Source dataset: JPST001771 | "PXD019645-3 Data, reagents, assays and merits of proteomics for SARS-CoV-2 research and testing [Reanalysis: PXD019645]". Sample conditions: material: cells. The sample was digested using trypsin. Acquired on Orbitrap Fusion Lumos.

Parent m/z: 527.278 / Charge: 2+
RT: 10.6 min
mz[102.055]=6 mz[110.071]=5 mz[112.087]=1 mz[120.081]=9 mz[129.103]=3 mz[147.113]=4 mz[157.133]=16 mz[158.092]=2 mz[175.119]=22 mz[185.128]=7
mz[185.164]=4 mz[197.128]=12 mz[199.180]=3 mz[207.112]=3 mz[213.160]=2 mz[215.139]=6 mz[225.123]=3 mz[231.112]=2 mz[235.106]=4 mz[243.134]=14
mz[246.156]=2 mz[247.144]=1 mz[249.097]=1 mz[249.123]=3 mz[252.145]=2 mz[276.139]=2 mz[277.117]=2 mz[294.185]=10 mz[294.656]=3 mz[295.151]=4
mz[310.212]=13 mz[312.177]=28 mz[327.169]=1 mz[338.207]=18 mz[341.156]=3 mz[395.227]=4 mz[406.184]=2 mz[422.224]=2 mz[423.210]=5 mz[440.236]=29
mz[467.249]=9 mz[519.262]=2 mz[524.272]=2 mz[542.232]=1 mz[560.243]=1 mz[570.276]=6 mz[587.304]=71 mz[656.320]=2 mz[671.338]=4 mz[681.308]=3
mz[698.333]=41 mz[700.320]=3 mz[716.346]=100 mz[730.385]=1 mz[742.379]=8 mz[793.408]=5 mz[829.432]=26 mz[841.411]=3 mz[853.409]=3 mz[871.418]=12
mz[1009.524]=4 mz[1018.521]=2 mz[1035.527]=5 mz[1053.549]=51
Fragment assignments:
- 175.119: y_1+
- 312.177: y_2+
- 440.236: y_3+
- 587.304: y_4+
- 716.346: y_5+
- 829.432: y_6+
- 225.123: b_2+
- 338.207: b_3+
- 467.249: b_4+
- 742.379: b_6+
- 158.092: y_1-NH3+
- 295.151: y_2-NH3+
- 422.224: y_3-H2O+
- 423.210: y_3-NH3+
- 570.276: y_4-NH3+
- 698.333: y_5-H2O+
- 207.112: b_2-H2O+
- 197.128: a_2+
- 310.212: a_3+
- 1053.549: p+
- 215.139: int. IE-CO
- 243.134: int. IE
- 249.123: int. EF-CO
- 277.117: int. EF
- 542.232: int. EFQH
- 102.055: imm E
- 110.071: imm H
- 112.087: imm R-NH3
- 120.081: imm F
Best hit: (-17.03)-QLIEFQHR
Probability: 99%
Competing matches: none
PTMs: cyclisation to pyroglutamate on the N-terminus; Calculated mass: 1052.5403 Da; Explained intensity: 80%; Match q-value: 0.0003; Observed mass: 1052.541 Da; Order not fixed by the main ion series: Q1-L2